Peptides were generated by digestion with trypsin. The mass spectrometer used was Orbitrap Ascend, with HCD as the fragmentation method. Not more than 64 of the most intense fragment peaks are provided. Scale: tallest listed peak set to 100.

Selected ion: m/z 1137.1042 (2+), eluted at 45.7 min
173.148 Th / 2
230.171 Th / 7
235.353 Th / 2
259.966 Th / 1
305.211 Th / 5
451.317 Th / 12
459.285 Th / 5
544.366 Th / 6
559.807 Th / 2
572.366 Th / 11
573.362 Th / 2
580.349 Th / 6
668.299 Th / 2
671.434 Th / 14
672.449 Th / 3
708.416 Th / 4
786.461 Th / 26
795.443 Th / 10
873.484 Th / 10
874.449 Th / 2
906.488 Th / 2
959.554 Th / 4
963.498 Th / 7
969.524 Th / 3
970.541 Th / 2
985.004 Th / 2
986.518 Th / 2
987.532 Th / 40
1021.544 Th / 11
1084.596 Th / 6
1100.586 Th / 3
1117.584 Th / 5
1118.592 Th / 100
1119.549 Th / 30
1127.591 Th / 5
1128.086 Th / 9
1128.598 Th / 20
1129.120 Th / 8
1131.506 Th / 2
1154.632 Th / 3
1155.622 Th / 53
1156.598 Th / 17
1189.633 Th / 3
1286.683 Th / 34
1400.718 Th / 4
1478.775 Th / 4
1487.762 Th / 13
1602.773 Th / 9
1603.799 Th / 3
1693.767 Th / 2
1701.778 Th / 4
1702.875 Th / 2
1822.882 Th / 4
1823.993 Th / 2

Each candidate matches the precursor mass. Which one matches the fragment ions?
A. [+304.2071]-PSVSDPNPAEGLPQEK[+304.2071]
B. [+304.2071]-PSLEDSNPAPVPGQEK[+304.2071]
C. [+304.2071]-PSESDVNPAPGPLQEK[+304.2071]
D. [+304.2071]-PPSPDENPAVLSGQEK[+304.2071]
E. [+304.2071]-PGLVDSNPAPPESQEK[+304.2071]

(E)

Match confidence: very high
Fragment assignments:
y1: 451.317
y2: 580.349
y3: 708.416
y4: 795.443
y6: 1021.544
y7: 1118.592
y8: 1189.633
y9: 1286.683
y10: 1400.718
y11: 1487.762
y12: 1602.773
b2: 459.285
b3: 572.366
b4: 671.434
b5: 786.461
b6: 873.484
b7: 987.532
b8: 1084.596
b9: 1155.622
b12: 1478.775
b15: 1822.882
y5-H2O: 906.488
y7-H2O: 1100.586
b7-H2O: 969.524
a3: 544.366
parent-H2O(2+): 1128.086
parent-NH3(2+): 1128.598
whole tag: 305.211